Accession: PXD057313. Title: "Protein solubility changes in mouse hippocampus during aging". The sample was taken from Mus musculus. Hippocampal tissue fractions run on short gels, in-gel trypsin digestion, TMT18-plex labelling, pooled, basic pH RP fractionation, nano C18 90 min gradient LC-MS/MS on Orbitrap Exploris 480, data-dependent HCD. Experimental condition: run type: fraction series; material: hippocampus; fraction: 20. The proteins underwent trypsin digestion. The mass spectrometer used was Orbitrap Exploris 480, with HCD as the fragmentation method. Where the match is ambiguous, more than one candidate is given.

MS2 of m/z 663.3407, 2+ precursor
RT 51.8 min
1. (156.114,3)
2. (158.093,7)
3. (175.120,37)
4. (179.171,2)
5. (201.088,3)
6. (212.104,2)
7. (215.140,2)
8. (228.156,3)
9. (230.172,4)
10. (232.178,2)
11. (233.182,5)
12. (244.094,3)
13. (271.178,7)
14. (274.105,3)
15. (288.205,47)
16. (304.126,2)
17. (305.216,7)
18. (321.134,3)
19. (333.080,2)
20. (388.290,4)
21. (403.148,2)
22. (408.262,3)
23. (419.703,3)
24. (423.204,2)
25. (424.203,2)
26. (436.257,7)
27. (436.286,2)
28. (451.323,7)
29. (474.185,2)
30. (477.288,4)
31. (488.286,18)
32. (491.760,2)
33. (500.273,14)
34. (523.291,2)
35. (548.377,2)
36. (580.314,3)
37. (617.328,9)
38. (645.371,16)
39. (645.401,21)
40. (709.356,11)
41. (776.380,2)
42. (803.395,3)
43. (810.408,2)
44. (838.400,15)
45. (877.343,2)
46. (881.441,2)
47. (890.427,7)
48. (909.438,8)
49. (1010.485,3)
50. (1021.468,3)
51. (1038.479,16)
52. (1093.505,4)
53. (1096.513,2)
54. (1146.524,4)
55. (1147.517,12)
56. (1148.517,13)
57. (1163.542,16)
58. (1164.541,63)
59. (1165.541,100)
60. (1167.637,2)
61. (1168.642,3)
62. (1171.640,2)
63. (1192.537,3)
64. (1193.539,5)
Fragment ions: y1-NH3 (158.093) | y1 (175.120) | y2-NH3 (271.178) | int(SGE) (274.105) | y2 (288.205) | intact tag (305.216) | int(SGEE) (403.148) | a1 (408.262) | b1 (436.257) | y4 (488.286) | b2 (523.291) | b3 (580.314) | y5 (617.328) | b4 (709.356) | y7 (803.395) | a5 (810.408) | b5 (838.400) | a6 (881.441) | y8 (890.427) | b6 (909.438) | a7 (1010.485) | b7 (1038.479)
First choice: [+304.2071]-MSGEEAEIR
Assignment confidence: 99%
Next best: none
Molecular formula: C48[13C]7H93N13[15N]2O20S
Theoretical neutral mass: 1324.6618 Da
Error: +3.8 ppm
Matched intensity: 38%
Bonds covered: 8 of 8
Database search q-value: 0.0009
Source protein: ATP-dependent RNA helicase A (Dhx9, O70133)
Protein's organism: Mus musculus
Measured neutral mass: 1324.667 Da
Residues the ladder does not order: none